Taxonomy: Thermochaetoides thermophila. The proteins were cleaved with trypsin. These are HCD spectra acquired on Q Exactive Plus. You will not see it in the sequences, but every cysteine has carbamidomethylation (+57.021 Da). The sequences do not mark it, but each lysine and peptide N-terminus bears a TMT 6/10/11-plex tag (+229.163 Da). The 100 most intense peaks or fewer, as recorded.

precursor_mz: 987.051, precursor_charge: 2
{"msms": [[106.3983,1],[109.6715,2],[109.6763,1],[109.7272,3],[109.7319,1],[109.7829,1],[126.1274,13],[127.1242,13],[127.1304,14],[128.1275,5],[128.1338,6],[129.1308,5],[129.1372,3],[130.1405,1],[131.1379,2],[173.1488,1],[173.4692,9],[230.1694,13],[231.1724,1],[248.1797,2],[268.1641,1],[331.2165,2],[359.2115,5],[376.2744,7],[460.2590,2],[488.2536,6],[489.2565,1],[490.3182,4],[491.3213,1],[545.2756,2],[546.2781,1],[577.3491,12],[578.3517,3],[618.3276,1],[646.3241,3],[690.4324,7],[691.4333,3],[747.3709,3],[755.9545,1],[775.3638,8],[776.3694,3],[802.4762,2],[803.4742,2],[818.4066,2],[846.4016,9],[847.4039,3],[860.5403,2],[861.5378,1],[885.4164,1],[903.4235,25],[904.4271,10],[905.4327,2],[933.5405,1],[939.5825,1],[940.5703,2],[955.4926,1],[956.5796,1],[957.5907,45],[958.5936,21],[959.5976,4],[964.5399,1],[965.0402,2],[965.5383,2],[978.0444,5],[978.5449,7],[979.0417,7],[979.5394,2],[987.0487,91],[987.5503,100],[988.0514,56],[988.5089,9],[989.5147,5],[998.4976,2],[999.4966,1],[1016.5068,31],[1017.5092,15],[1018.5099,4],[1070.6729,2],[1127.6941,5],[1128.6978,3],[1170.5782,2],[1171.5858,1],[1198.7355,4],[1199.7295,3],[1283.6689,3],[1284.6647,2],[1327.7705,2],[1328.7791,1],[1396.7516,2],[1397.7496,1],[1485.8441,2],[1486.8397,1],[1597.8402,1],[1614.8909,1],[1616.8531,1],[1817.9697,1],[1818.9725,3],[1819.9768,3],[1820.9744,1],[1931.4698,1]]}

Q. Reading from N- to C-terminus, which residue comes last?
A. K = lysine.

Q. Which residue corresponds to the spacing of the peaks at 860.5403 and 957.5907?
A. Between the peaks lies a gap of 97.0504, matching proline (P), for which the residue mass is 97.0528.

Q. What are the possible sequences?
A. EEGTEAGIPGIISNK
Estimated probability: 99%

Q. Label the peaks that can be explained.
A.
987.5503	p++ isotope
987.0487	p++
988.0514	p++ 2nd isotope
957.5907	y7
1016.5068	b8
903.4235	b7
958.5936	y7 isotope
1017.5092	b8 isotope
127.1304	reporter
127.1242	reporter
230.1694	tag ion
126.1274	reporter
577.3491	y3
904.4271	b7 isotope
988.5089	a8
846.4016	b6
775.3638	b5
978.5449	p-NH3++
690.4324	y4
376.2744	y1
979.0417	p-NH3++ isotope
488.2536	b2
128.1338	reporter
128.1275	reporter
359.2115	b1
978.0444	p-H2O++
1127.6941	y9
989.5147	a8 isotope
129.1308	reporter
490.3182	y2
1198.7355	y10
959.5976	y7 2nd isotope
1018.5099	b8 2nd isotope
646.3241	b4
1128.6978	y9 isotope
847.4039	b6 isotope
129.1372	reporter
776.3694	b5 isotope
1283.6689	b11
1199.7295	y10 isotope
747.3709	a5
578.3517	y3 isotope
691.4333	y4 isotope
905.4327	b7 2nd isotope
545.2756	b3
131.1379	reporter
331.2165	a1
1170.5782	b10
1284.6647	b11 isotope
460.2590	a2
940.5703	y7-NH3
1396.7516	b12
979.5394	p-NH3++ 2nd isotope
860.5403	y6
1070.6729	y8
998.4976	b8-H2O
1327.7705	y11
1485.8441	y13
818.4066	a6
130.1405	reporter
491.3213	y2 isotope
1171.5858	b10 isotope
1397.7496	b12 isotope
885.4164	b7-H2O
1486.8397	y13 isotope
861.5378	y6 isotope
1328.7791	y11 isotope
231.1724	tag ion isotope
999.4966	b8-H2O isotope
618.3276	a4
1614.8909	y14
489.2565	b2 isotope
939.5825	y7-H2O
546.2781	b3 isotope
268.1641	internal-GIP

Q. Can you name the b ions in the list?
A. b1, b2, b3, b4, b5, b6, b7, b8, b10, b11 and b12.